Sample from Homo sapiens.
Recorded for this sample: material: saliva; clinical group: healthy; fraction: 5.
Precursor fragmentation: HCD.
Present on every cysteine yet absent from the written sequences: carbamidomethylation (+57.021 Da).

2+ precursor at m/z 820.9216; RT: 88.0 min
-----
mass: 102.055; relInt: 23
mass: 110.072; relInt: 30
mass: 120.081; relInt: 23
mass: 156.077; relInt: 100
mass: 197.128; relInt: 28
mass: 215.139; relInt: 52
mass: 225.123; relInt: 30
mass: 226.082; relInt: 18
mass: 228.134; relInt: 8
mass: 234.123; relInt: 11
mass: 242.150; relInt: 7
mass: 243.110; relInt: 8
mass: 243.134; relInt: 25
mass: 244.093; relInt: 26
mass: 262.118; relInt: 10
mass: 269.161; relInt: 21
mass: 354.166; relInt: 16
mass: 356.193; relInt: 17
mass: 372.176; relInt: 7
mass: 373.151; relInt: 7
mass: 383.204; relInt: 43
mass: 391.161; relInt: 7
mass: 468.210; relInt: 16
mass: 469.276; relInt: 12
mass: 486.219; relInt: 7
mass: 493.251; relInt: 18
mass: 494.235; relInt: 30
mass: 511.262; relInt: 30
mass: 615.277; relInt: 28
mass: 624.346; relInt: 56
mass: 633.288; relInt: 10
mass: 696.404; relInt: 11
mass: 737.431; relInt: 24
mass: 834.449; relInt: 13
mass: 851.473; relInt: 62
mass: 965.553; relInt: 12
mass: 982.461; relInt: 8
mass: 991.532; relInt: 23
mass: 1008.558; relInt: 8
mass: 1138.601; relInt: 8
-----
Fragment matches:
102.06 → a1+
110.07 → imm(H)
120.08 → imm(F)
156.08 → y1+
215.14 → a2+
225.12 → b2-H2O+
226.08 → int EN-H2O
228.13 → int NL
234.12 → int NF-CO
242.15 → int LQ
243.11 → int QN
243.13 → b2+
244.09 → int EN
262.12 → int NF
269.16 → y2+
354.17 → b3-H2O+
356.19 → int LQN
372.18 → b3+
373.15 → int ENF-H2O
383.20 → y3+
391.16 → int ENF
468.21 → b4-H2O+
469.28 → int NLLQ
486.22 → b4+
493.25 → y4-H2O+
494.24 → y4-NH3+
511.26 → y4+
615.28 → b5-H2O+
624.35 → y5+
633.29 → b5+
737.43 → y6+
834.45 → y7-NH3+
851.47 → y7+
991.53 → y8-NH3+
1008.56 → y8+
1138.60 → y9-NH3+
Sequence: ELENFR(+0.98)NLLQNIH
Chance of being right: 0.99
PTMs: citrullination on R6; Calculated monoisotopic mass: 1639.8318 Da; Error: -1.9 ppm; Explained intensity: 93%; Bonds covered: 11 of 12; From protein: ERO1-like protein alpha (ERO1A, Q96HE7); Position in protein: 456-468; Precursor neutral mass: 1639.829 Da